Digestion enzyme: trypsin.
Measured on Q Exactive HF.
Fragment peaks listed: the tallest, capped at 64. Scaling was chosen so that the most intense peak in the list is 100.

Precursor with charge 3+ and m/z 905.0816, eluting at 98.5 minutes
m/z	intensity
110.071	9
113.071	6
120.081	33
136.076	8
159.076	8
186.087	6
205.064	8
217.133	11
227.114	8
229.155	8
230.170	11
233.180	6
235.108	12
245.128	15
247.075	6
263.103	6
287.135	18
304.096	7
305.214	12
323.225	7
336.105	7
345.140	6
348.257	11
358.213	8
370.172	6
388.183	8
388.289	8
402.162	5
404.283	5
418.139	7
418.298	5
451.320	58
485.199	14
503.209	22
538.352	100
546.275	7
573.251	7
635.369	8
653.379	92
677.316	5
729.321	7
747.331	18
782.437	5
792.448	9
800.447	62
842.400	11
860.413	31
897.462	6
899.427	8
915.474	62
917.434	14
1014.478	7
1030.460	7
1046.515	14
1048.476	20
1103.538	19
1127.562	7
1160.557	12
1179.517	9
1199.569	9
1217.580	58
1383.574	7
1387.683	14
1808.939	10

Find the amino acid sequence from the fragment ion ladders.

At charge 3+, a precursor m/z of 905.0816 gives a neutral mass of 2712.223 Da.

y ions, from the C-terminus, starting at water plus a proton (19.018):
y1 451.320: +432.302 = K(+304.21)
y2 538.352: +87.032 = S
y3 653.379: +115.027 = D
y4 800.447: +147.068 = F
y5 915.474: +115.027 = D
y6 1046.515: +131.041 = M
y7 1103.538: +57.023 = G
y8 1160.557: +57.019 = G
y9 1217.580: +57.023 = G
y11 1387.683: +170.103 = a mass that would fit A + V, or G + L/I
Remaining mass between the last y ion and MH+: 1325.55 = a gap, not read here

b ions, from the N-terminus, starting at a proton (1.007):
b2 159.076: +158.069 = a mass that would fit A + S, or G + T
b3 287.135: +128.059 = Q
b4 388.183: +101.048 = T
b5 503.209: +115.026 = D
b7 747.331: +244.122 = a mass that would fit F + P, or L/I + M
b8 860.413: +113.082 = L/I
b9 917.434: +57.021 = G
b10 1048.476: +131.042 = M
b11 1179.517: +131.041 = M
b13 1383.574: +204.057 = a mass that would fit G + M(+15.99)

b 1179.517 plus y 1387.683 differs from the neutral mass plus two protons by 147.04 = M(+15.99)
b 1383.574 plus y 1387.683 differs from the neutral mass plus two protons by 57.02 = G
b 1383.574 plus y 1217.580 differs from the neutral mass plus two protons by 113.08 = L/I

From these steps alone: [158.069 Da]QTD[244.122 Da]LGMMM[+15.9949]GLGGGMDFDSK[+304.2071]. Leu and Ile weigh the same, so both are written L.

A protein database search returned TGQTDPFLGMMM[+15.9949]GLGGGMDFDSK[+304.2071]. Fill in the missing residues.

The gap of 158.069 is TG, calculated 158.069.
The gap of 244.122 is PF, calculated 244.121.
The whole peptide comes to 2712.223 Da, against 2712.223 measured.

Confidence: 0.95
Fragment matches: 538.352 [y2], 653.379 [y3], 800.447 [y4], 915.474 [y5], 1217.580 [y9], 451.320 [y1], 120.081 [F immonium], 860.413 [b8], 503.209 [b5], 1048.476 [b10], 1103.538 [y7], 747.331 [b7], 287.135 [b3], 245.128 [internal PF], 1387.683 [y11], 917.434 [b9], 485.199 [b5-H2O], 1046.515 [y6], 305.214 [intact tag], 235.108 [internal DF-CO], 1160.557 [y8], 217.133 [internal PF-CO], 842.400 [b8-H2O], 1179.517 [b11], 1199.569 [y9-H2O], 358.213 [internal PFL], 635.369 [y3-H2O], 205.064 [internal M[+15.9949]G], 159.076 [b2], 388.183 [b4], 899.427 [b9-H2O], 1383.574 [b13], 336.105 [internal MM[+15.9949]G], 729.321 [b7-H2O], 546.275 [internal PFLGM], 1030.460 [b10-H2O], 304.096 [internal GMD], 897.462 [y5-H2O], 247.075 [internal MD], 370.172 [b4-H2O], 186.087 [internal GQ], 263.103 [internal DF], 345.140 [internal QTD], 677.316 [internal PFLGMM], 402.162 [internal GQTD], 782.437 [y4-H2O]